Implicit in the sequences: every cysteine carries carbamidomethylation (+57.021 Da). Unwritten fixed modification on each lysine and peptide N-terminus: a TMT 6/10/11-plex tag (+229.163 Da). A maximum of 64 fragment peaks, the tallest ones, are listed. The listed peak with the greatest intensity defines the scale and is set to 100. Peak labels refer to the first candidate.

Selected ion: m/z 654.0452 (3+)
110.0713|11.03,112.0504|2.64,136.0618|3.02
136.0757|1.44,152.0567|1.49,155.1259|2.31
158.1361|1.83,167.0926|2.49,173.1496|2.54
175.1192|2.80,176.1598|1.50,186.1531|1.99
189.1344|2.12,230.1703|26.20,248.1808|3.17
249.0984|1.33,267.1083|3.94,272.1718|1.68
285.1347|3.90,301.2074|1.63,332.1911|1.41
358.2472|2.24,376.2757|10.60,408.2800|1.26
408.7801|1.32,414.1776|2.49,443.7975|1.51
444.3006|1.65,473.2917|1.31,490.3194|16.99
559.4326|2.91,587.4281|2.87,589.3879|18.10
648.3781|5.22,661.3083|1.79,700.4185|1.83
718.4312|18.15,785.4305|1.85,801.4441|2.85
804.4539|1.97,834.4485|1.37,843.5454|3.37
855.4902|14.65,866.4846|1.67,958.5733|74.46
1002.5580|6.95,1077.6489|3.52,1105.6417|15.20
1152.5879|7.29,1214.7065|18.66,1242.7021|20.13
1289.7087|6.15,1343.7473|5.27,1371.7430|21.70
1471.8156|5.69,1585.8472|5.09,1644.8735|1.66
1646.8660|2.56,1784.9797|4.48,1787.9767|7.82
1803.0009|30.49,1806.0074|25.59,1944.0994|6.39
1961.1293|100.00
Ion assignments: y1 +K at 376.2757, y2 +N at 490.3194, y3 +V at 589.3879, y4 +E at 718.4312, y5 +H at 855.4902, y6 +F at 1002.5580, b1 +K at 587.4281, b2^2 +Q at 358.2472, b3 +Q at 843.5454, b4 +D at 958.5733, b5 +F at 1105.6417, b6 +H at 1242.7021, b7 +E at 1371.7430, y2-17 at 473.2917, y4-18 at 700.4185, a1 at 559.4326, a5 at 1077.6489, a6 at 1214.7065, a7 at 1343.7473, internal HE-18 at 249.0984, internal HE at 267.1083, internal FH at 285.1347, internal FHE at 414.1776, imm(H) at 110.0713, whole tag at 230.1703
Call: KQQDFHEVNK, firm
PTMs: only the fixed ones
Calculated monoisotopic mass: 1959.1146 Da
Precursor error: -0.4 ppm
Explained intensity: 54%
Cleavages seen: 9 of 9
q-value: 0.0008
From protein: Sciellin (SCEL, O95171)
Neutral mass: 1959.114 Da

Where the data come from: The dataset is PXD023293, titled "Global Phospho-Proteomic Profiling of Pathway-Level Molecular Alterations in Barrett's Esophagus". Derived from Homo sapiens. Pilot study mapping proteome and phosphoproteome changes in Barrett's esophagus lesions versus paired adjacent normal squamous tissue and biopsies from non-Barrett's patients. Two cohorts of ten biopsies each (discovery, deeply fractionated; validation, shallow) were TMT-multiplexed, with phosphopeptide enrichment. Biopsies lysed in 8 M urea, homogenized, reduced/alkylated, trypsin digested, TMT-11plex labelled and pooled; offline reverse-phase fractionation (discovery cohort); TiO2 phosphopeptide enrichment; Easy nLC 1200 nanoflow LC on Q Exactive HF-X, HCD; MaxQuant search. Conditions of this sample: material: esophageal biopsy; multiplexed: Barrett's esophagus, paired adjacent normal and non-Barrett's control biopsies. Enzyme: trypsin. The instrument used was Q Exactive HF-X. These are deconvoluted peaks, so an ion of higher charge, the precursor included, can appear at its 1+ m/z.